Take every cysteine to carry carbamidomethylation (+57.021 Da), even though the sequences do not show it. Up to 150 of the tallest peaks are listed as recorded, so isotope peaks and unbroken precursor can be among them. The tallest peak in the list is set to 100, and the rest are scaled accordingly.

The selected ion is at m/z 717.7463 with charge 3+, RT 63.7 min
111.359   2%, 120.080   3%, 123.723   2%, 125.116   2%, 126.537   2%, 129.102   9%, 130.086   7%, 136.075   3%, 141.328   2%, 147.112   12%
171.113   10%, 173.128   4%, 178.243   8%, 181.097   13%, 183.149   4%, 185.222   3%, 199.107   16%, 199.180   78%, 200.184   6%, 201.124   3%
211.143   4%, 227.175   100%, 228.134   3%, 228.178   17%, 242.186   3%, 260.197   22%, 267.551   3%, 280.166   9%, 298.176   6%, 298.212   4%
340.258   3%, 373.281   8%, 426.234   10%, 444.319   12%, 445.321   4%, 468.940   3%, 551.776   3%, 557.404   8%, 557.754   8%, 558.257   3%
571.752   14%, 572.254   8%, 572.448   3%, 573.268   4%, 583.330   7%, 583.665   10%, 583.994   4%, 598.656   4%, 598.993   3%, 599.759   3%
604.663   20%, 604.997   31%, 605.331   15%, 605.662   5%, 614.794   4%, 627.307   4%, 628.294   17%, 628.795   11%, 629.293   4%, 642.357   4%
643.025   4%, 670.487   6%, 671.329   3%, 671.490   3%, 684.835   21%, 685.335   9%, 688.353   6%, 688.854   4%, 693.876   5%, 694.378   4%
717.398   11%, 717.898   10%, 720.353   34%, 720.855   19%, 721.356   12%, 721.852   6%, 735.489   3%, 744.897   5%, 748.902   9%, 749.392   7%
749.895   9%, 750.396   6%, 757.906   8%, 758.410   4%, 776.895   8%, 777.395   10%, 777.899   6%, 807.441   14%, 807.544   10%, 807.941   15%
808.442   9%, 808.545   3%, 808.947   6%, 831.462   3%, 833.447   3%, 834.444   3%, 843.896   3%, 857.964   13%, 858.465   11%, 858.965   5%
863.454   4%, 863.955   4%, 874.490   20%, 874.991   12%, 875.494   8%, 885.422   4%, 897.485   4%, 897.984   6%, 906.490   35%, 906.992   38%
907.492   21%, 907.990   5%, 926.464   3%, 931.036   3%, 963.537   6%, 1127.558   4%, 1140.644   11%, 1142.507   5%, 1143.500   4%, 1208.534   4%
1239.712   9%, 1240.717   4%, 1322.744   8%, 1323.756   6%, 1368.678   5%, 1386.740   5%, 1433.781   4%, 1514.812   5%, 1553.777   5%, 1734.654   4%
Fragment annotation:
  147.112 y1
  260.197 y2
  373.281 y3
  444.319 y4
  557.404 y5
  670.487 y6
  807.544 y7
  1140.644 y9
  1239.712 y10
  1386.740 y11
  693.876 y11++
  1514.812 y12
  757.906 y12++
  807.441 y13++
  857.964 y14++
  906.490 y15++
  604.663 y15+++
  642.357 y16+++
  227.175 b2
  340.258 b3
  129.102 y1-H2O
  130.086 y1-NH3
  242.186 y2-H2O
  1322.744 y11-CH4SO
  748.902 y12-H2O++
  749.392 y12-NH3++
  874.490 y15-CH4SO++
  897.485 y15-H2O++
  897.984 y15-NH3++
  199.180 a2
  171.113 internal-PT-CO
  173.128 internal-TV-CO
  181.097 internal-PT-H2O
  183.149 internal-IP-CO
  199.107 internal-PT
  201.124 internal-TV
  211.143 internal-IP
  228.134 internal-VQ
  280.166 internal-PTV-H2O
  298.176 internal-PTV
  298.212 internal-LLA
  426.234 internal-PTVQ
  573.268 internal-PTVQM[Oxidation]
  200.184 a2 isotope
  228.178 b2 isotope
  445.321 y4 isotope
  604.997 y15+++ isotope
  605.331 y15+++ 2nd isotope
  605.662 y15+++ 3rd isotope
  671.490 y6 isotope
  694.378 y11++ isotope
  749.895 y12-NH3++ isotope
  750.396 y12-NH3++ 2nd isotope
  758.410 y12++ isotope
  807.941 y13++ isotope
  808.442 y13++ 2nd isotope
  808.545 y7 isotope
  808.947 y13++ 3rd isotope
  858.465 y14++ isotope
  858.965 y14++ 2nd isotope
  874.991 y15-CH4SO++ isotope
  875.494 y15-CH4SO++ 2nd isotope
  906.992 y15++ isotope
  907.492 y15++ 2nd isotope
  907.990 y15++ 3rd isotope
  1240.717 y10 isotope
  1323.756 y11-CH4SO isotope
Match: LLIPTVQM[Oxidation]VW[Dioxidation]DHLLAILK
Est. probability: 0.90
Modifications: oxidation on M8 and dioxidation on W10; Elemental formula: C101H167N23O26S; Calculated monoisotopic mass: 2150.2173 Da; Explained intensity: 67%; Bond coverage: 15 of 17; Precursor neutral mass: 2150.217 Da; Order taken from the database: W10-D11

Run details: Taxonomy: Prevotella intermedia ATCC 25611 = DSM 20706. Peptides were produced with trypsin as the protease. Data were collected on Orbitrap Fusion Lumos.